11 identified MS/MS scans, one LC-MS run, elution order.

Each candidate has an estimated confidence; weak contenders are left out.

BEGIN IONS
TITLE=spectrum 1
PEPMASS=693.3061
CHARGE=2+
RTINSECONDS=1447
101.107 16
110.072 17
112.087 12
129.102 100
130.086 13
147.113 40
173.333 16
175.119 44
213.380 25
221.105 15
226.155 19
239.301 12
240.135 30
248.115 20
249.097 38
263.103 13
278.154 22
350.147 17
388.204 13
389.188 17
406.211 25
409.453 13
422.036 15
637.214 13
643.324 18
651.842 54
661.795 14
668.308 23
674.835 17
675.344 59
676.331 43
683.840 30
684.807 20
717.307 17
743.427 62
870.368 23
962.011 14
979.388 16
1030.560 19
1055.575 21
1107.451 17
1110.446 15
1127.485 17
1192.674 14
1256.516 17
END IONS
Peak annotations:
147.113,y1 +K
278.154,y2 +M
406.211,y3 +Q
668.308,y5 +FD
870.368,y7 +SD
1127.485,y9 +QE
1256.516,y10 +E
717.307,b6
979.388,b8 +FD
1107.451,b9 +Q
129.102,y1-H2O
130.086,y1-NH3
388.204,y3-H2O
389.188,y3-NH3
1110.446,y9-NH3
240.135,b2-H2O
350.147,b6-H2O++
101.107,a1
Proposed peptides: {"KEQESDFDQMK isolated at M+1": "secure"}
Elemental formula: C57H89N15O23S
Matched intensity: 40%
Order not shown by the fragments: Q3-E4, S5-D6, F7-D8

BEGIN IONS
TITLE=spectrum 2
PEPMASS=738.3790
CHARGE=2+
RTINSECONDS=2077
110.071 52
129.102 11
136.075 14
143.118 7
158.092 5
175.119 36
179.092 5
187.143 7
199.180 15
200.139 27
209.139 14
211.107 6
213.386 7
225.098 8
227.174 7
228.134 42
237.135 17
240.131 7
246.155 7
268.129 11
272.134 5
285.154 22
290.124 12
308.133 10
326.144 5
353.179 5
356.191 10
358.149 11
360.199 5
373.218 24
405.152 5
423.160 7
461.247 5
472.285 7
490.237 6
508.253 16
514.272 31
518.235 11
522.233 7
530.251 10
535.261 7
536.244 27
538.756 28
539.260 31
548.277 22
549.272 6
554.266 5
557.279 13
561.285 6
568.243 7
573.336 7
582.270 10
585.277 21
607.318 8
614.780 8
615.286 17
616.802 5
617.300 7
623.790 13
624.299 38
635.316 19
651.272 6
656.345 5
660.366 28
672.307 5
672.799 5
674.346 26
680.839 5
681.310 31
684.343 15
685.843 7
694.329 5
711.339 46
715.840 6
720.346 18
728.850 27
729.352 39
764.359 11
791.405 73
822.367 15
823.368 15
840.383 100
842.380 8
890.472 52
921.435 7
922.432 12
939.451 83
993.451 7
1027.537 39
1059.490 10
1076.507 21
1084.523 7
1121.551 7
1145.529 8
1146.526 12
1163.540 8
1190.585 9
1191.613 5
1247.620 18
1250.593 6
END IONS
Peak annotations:
175.119,y1 +R
373.218,y3 +PT
472.285,y4 +V
573.336,y5 +T
660.366,y6 +S
791.405,y7 +M
890.472,y8 +V
1027.537,y9 +H
514.272,y9++
1190.585,y10 +Y
1247.620,y11 +G
228.134,b2 +NL
285.154,b3 +G
585.277,b5 +YH
684.343,b6 +V
158.092,y1-NH3
356.191,y3-NH3
211.107,b2-NH3
268.129,b3-NH3
568.243,b5-NH3
1084.523,b10-H2O
200.139,a2
557.279,a5
656.345,a6
729.352,precursor-NH3++
358.149,int GYH
110.071,immonium H
136.075,immonium Y
Proposed peptides: {"NLGYHVMSTVPTR isolated at M+1": "secure"}
Elemental formula: C64H103N19O19S
Matched intensity: 39%
Order not shown by the fragments: N1-L2, P11-T12

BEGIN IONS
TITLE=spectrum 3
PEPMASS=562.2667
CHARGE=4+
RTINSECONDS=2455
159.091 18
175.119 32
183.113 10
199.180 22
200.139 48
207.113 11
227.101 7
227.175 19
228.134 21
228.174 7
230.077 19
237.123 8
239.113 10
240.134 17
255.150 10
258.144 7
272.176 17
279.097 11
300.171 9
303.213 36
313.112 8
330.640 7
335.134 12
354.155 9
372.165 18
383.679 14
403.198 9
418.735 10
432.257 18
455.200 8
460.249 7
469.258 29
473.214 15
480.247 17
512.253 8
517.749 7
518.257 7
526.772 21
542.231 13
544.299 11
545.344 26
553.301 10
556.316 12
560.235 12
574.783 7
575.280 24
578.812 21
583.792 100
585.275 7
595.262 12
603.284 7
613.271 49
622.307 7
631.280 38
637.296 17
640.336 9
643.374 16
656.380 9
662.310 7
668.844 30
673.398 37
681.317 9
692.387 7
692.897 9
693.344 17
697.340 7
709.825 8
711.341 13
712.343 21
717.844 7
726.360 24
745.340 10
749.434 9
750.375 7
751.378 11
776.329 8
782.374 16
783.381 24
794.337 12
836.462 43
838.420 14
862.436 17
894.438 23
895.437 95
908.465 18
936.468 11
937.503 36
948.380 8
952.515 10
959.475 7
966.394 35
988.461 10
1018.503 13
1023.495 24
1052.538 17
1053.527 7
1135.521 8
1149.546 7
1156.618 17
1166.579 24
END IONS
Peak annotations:
175.119,y1 +R
303.213,y2 +K
432.257,y3 +E
545.344,y4 +L
673.398,y5 +Q
836.462,y6 +Y
418.735,y6++
937.503,y7 +T
469.258,y7++
1052.538,y8 +D
526.772,y8++
1166.579,y9 +N
583.792,y9++
640.336,y10++ +L
668.844,y11++ +G
726.360,y12++ +D
372.165,b3 +SFH
473.214,b4 +T
631.280,b6 +SA
794.337,b7 +Y
966.394,b9 +DG
460.249,y7-H2O++
518.257,y8-NH3++
1149.546,y9-NH3
574.783,y9-H2O++
575.280,y9-NH3++
717.844,y12-NH3++
354.155,b3-H2O
455.200,b4-H2O
542.231,b5-H2O
613.271,b6-H2O
776.329,b7-H2O
948.380,b9-H2O
207.113,a2
603.284,a6
200.139,int LN-CO
228.134,int LN
230.077,int ND
239.113,int HT
240.134,int EK-H2O
258.144,int EK
279.097,int YD
Proposed peptides: {"SFHTSAYDGLNDTYQLEKR isolated at M+1": "secure"}
Elemental formula: C98H145N27O34
Matched intensity: 54%
Order not shown by the fragments: S1-H3, S5-A6

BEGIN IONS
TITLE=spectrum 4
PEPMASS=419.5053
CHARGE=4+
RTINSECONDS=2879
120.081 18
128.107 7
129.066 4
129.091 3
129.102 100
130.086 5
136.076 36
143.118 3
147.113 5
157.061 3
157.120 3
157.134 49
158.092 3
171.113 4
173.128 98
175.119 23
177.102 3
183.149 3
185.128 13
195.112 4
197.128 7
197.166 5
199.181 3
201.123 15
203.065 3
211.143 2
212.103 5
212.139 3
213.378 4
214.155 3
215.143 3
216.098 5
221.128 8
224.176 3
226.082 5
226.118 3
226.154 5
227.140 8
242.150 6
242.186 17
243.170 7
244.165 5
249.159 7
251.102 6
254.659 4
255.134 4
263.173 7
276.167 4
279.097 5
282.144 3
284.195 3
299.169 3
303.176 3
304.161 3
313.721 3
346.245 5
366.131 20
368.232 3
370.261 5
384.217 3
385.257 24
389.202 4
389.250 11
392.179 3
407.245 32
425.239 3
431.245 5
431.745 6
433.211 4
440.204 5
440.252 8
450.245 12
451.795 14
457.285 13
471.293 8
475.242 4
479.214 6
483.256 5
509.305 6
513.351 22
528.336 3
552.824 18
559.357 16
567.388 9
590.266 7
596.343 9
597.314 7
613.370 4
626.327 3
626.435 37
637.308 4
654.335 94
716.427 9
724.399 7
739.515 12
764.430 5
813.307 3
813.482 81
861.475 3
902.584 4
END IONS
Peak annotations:
175.119,y1 +R
385.257,y3 +PI
513.351,y4 +K
626.435,y5 +I
313.721,y5++
739.515,y6 +I
370.261,y6++
902.584,y7 +Y
451.795,y7++
509.305,y8++ +D
552.824,y9++ +S
242.186,b2 +KI
158.092,y1-NH3
368.232,y3-NH3
224.176,b2-H2O
440.252,b4-NH3
366.131,int SDY
392.179,int DYI
479.214,int ISDY
136.076,immonium Y
Proposed peptides: {"KISQISDYIIKPIR isolated at M+1": "secure"}
Elemental formula: C77H132N20O21
Matched intensity: 24%
Order not shown by the fragments: K1-I2, S3-I5, P12-I13

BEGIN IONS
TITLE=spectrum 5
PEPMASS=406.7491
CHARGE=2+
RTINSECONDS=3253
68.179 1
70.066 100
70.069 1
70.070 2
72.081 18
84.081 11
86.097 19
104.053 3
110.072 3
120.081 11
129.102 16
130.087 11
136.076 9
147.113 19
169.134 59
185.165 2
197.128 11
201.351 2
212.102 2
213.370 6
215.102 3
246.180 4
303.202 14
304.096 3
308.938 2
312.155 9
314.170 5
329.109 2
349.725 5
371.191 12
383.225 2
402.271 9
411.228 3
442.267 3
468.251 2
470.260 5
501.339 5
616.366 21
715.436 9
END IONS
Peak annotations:
147.113,y1 +K
246.180,y2 +V
303.202,y3 +G
402.271,y4 +V
501.339,y5 +V
616.366,y6 +D
715.436,y7 +V
197.128,b2 +PV
312.155,b3 +D
129.102,y1-H2O
130.087,y1-NH3
169.134,a2
215.102,int VD
314.170,int VDV
371.191,int DVVG
70.066,immonium P
72.081,immonium V
84.081,immonium K-NH3
Proposed peptides: {"PVDVVGVK": "secure"}
Elemental formula: C37H65N9O11
Mass error: +4.0 ppm
Matched intensity: 80%
Order not shown by the fragments: none

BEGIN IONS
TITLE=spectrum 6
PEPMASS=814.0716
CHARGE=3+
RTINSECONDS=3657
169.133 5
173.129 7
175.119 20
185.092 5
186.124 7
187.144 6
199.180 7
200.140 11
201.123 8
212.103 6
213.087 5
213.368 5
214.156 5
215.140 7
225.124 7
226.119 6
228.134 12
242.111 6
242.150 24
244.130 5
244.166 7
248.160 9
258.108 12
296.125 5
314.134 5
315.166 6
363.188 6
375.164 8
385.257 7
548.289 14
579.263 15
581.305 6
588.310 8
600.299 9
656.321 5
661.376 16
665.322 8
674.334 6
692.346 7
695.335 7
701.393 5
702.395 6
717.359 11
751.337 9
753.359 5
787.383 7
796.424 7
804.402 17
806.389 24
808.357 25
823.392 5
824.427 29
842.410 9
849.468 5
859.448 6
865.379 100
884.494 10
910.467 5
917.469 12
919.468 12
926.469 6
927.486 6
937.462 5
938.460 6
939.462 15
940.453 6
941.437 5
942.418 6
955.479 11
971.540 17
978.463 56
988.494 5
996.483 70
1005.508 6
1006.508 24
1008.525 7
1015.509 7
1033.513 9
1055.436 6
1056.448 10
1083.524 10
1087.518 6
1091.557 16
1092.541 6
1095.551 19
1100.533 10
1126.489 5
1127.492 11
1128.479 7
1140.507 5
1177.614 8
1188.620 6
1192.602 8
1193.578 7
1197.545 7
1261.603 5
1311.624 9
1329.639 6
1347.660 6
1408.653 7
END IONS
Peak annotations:
175.119,y1 +R
226.119,y3++ +FE
751.337,y6 +GNE
808.357,y7 +G
865.379,y8 +G
978.463,y9 +L
1091.557,y10 +I
1192.602,y11 +T
315.166,b3 +ADK
600.299,b6 +IGD
842.410,b9 +ANG
955.479,b10 +I
1347.660,b13 +QYT
674.334,b13++
937.462,b10-H2O
938.460,b10-NH3
1329.639,b13-H2O
665.322,b13-H2O++
927.486,a10
228.134,int LGG
939.462,b10-NH3 isotope
Proposed peptides: {"ADKIGDANGIQYTILGGGNEFER isolated at M+2": "secure"}
Elemental formula: C105H164N30O37
Matched intensity: 32%
Protein: Amidohydrolase (CJ263_00945, A0A223V0Q2)
Residues: 262-284
Order not shown by the fragments: A1-K3, I4-D6, A7-G9, Q11-Y12, G18-E20, F21-E22

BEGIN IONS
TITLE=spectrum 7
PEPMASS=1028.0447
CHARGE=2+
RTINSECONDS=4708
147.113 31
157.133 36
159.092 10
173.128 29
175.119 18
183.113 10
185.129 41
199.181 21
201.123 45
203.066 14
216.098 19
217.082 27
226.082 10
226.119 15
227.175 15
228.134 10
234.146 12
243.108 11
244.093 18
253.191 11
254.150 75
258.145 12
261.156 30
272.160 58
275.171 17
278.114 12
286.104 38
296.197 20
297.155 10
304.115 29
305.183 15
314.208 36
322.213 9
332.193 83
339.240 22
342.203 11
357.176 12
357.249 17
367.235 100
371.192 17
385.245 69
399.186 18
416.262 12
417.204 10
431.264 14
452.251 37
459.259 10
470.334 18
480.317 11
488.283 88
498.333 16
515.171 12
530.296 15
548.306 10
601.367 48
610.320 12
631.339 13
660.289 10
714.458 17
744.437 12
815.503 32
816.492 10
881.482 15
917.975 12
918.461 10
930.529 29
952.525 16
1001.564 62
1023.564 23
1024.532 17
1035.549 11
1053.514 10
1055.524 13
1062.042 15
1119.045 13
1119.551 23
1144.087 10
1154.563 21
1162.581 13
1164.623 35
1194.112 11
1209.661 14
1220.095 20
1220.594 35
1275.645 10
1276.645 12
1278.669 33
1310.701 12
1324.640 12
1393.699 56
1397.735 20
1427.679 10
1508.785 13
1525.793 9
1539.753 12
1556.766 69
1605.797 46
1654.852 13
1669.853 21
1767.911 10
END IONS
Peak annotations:
147.113,y1 +K
261.156,y2 +N
332.193,y3 +A
431.264,y4 +V
488.283,y5 +G
601.367,y6 +L
714.458,y7 +L
815.503,y8 +T
930.529,y9 +D
1001.564,y10 +A
1164.623,y11 +Y
1278.669,y12 +N
1393.699,y13 +D
1556.766,y14 +Y
1669.853,y15 +L
185.129,b2 +AI
272.160,b3 +S
385.245,b4 +L
498.333,b5 +L
1053.514,b9
1539.753,y14-NH3
254.150,b3-H2O
367.235,b4-H2O
480.317,b5-H2O
157.133,a2
357.249,a4
470.334,a5
173.128,int IS-CO
183.113,int IS-H2O
199.181,int LL-CO
201.123,int IS
217.082,int DT
227.175,int LL
228.134,int GVA
278.114,int NY
296.197,int ISL-H2O
314.208,int ISL
Proposed peptides: {"AISLLYDNYADTLLGVANK isolated at M+1": "secure"}
Elemental formula: C93H148N22O30
Matched intensity: 58%
Protein: RNA polymerase sigma factor (SAMN05192540_0251, A0A1H4JAV4)
Residues: 20-38
Order not shown by the fragments: A1-I2

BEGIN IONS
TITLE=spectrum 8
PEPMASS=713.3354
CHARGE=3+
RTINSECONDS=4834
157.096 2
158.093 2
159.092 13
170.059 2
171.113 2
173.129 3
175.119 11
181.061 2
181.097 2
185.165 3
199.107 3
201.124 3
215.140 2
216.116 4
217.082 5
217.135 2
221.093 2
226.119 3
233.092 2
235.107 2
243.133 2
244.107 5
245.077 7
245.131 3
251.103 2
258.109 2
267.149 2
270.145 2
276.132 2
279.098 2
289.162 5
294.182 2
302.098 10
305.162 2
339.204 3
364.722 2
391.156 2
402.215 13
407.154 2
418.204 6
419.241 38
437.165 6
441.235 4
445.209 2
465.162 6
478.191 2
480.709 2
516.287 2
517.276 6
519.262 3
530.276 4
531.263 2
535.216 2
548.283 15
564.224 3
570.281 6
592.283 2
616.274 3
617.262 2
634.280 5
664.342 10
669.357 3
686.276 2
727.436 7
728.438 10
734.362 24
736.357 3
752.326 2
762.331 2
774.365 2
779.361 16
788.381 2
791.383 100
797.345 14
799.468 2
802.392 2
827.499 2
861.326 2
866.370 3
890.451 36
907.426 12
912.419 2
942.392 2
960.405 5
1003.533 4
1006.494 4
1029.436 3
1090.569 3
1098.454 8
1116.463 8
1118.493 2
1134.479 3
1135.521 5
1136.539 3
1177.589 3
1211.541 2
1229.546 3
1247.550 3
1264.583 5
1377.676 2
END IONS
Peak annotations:
175.119,y1 +R
419.241,y3 +PF
548.283,y4 +E
734.362,y5 +W
791.383,y6 +G
890.451,y7 +V
1003.533,y8 +L
1090.569,y9 +S
1177.589,y10 +S
157.096,b2 +VG
519.262,b5 +SFQ
634.280,b6 +D
797.345,b7 +Y
960.405,b8 +Y
1134.479,b10 +SS
1247.550,b11 +L
158.093,y1-NH3
305.162,y2-NH3
402.215,y3-NH3
530.276,y4-H2O
531.263,y4-NH3
774.365,y6-NH3
226.119,b3-H2O
616.274,b6-H2O
617.262,b6-NH3
942.392,b8-H2O
1029.436,b9-H2O
1116.463,b10-H2O
1229.546,b11-H2O
173.129,int SL-CO
201.124,int SL
233.092,int YS-H2O
235.107,int SF
244.107,int GW
251.103,int YS
276.132,int FQ
279.098,int DY
407.154,int QDY
478.191,int SFQD
159.092,immonium W
Proposed peptides: {"VGSFQDYYSSLVGWEPFR isolated at M+1": "secure"}
Elemental formula: C101H137N23O29
Matched intensity: 61%
Order not shown by the fragments: V1-G2, S3-Q5, P16-F17

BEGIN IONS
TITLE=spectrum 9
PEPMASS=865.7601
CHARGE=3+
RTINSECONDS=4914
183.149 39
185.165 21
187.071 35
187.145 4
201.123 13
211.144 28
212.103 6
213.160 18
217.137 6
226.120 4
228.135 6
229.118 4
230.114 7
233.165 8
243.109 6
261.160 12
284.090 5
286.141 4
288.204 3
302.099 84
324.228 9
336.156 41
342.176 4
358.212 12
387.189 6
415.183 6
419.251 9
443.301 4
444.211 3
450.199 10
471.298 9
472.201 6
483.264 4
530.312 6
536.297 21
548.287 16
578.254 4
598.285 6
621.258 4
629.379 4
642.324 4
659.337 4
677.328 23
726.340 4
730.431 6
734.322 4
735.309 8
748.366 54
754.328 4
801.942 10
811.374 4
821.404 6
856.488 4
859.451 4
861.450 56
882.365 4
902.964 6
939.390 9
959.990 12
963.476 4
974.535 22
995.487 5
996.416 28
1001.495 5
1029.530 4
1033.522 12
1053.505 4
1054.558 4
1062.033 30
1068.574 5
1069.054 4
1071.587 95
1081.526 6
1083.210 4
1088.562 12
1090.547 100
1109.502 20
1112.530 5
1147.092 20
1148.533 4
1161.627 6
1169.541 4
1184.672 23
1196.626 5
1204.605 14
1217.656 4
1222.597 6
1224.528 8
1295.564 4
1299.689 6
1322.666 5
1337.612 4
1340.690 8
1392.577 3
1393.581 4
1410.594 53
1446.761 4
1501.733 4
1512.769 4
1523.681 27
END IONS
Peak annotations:
288.204,y2 +LR
548.287,y4 +EM
677.328,y5 +E
748.366,y6 +A
861.450,y7 +L
974.535,y8 +L
1071.587,y9 +P
536.297,y9++
1184.672,y10 +I
1299.689,y11 +D
1446.761,y12 +F
801.942,y13++ +R
859.451,y14++ +D
902.964,y15++ +S
959.990,y16++ +N
1033.522,y17++ +F
1062.033,y18++ +G
1090.547,y19++ +G
1147.092,y20++ +L
1204.605,y21++ +D
187.071,b2 +DA
302.099,b3 +D
415.183,b4 +L
472.201,b5 +G
1295.564,b12
1410.594,b13 +D
1523.681,b14 +I
1054.558,y9-NH3
284.090,b3-H2O
1392.577,b13-H2O
387.189,a4
444.211,a5
183.149,int IP-CO
201.123,int DL-CO
211.144,int IP
228.135,int LGG
229.118,int DL
286.141,int DLG
324.228,int IPL
1393.581,b13-H2O isotope
Proposed peptides: {"DADLGGFNSDRFDIPLLAEEMLR isolated at M+1": "secure"}
Elemental formula: C113H176N30O38S
Matched intensity: 67%
Order not shown by the fragments: D1-A2, E20-M21, L22-R23

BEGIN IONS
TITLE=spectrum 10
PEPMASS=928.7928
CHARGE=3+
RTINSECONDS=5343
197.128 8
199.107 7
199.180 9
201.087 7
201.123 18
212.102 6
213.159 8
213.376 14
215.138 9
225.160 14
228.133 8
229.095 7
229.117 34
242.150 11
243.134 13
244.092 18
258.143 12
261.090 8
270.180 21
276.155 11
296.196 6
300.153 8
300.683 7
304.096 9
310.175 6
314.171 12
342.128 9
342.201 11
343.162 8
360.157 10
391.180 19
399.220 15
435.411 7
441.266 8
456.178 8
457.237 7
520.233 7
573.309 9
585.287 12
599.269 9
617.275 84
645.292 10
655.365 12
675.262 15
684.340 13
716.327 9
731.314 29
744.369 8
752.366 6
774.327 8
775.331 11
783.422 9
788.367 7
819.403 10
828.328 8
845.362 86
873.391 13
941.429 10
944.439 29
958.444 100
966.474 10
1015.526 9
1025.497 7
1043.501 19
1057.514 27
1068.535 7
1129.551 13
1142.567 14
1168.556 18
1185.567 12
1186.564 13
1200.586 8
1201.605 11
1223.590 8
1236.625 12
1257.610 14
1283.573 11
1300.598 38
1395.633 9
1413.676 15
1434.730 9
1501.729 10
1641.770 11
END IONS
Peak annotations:
276.155,y2 +EK
391.180,y3 +N(deam)
520.233,y4 +E
617.275,y5 +P
731.314,y6 +N
958.444,y8 +IN
1057.514,y9 +V
1185.567,y10 +Q
1300.598,y11 +D
1413.676,y12 +I
1641.770,y14 +DL
270.180,b3 +GLV
399.220,b4 +E
585.287,b6 +AD
716.327,b7 +M
845.362,b8 +E
944.439,b9 +V
1043.501,b10 +V
1142.567,b11 +V
1257.610,b12 +D
258.143,y2-H2O
599.269,y5-H2O
828.328,y7-NH3
941.429,y8-NH3
1168.556,y10-NH3
1283.573,y11-NH3
1025.497,b10-H2O
201.087,int EA
201.123,int VE-CO
212.102,int NP
213.159,int LV
228.133,int QV
229.117,int VE
244.092,int DQ
261.090,int ME
300.153,int VEA
314.171,int VVD
342.128,int PEN(deam)
342.201,int LVE
343.162,int DQV
360.157,int MEV
441.266,int VDLI
1186.564,y10 isotope
Proposed peptides: {"GLVEADMEVVVDLIDQVINNPEN(deam)EK isolated at M+1": "probable"}
Elemental formula: C119H195N29O45S
Matched intensity: 69%
Order not shown by the fragments: G1-V3, A5-D6, I18-N19, E24-K25

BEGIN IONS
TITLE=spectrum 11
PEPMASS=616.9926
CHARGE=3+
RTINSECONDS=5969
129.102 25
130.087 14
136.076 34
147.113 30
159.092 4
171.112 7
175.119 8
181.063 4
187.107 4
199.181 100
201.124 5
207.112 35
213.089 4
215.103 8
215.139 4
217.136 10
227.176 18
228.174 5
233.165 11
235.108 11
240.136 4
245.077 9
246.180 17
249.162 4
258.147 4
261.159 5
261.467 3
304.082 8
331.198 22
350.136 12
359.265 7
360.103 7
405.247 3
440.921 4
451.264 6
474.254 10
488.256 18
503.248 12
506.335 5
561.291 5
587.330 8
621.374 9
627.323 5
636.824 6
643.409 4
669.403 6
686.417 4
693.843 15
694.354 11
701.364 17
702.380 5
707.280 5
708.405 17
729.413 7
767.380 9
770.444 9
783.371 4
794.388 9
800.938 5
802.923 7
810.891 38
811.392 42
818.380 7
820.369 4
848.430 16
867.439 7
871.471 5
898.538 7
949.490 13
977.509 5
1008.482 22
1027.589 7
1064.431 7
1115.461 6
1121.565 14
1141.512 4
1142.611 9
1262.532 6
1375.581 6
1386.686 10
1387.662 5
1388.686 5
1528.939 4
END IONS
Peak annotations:
147.113,y1 +K
246.180,y2 +V
359.265,y3 +L
506.335,y4 +F
669.403,y5 +Y
770.444,y6 +T
898.538,y7 +K
1027.589,y8 +E
1142.611,y9 +D
1386.686,y11 +DE
693.843,y11++
767.380,y12++ +F
810.891,y13++ +S
867.439,y14++ +I
227.176,b2 +LI
820.369,b7
129.102,y1-H2O
130.087,y1-NH3
627.323,y10-H2O++
199.181,a2
350.136,int SFD
360.103,int DED
136.076,immonium Y
811.392,y13++ isotope
Proposed peptides: {"LISFDEDEKTYFLVK isolated at M+2": "secure"}
Elemental formula: C87H131N17O27
Matched intensity: 48%
Order not shown by the fragments: D5-E6

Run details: Sample organism: Maribacter sp. MAR_2009_72. Experimental condition: strain: MAR_2009_72 (DSM 29384); material: cells; medium: HaHa_100V with 0.3 g/L casamino acids; treatment: galactose; dose: 2 g/L; time: harvest at OD600 0.25. The proteins underwent trypsin digestion. The peptide ions were fragmented by HCD; the mass spectrometer was Q Exactive HF.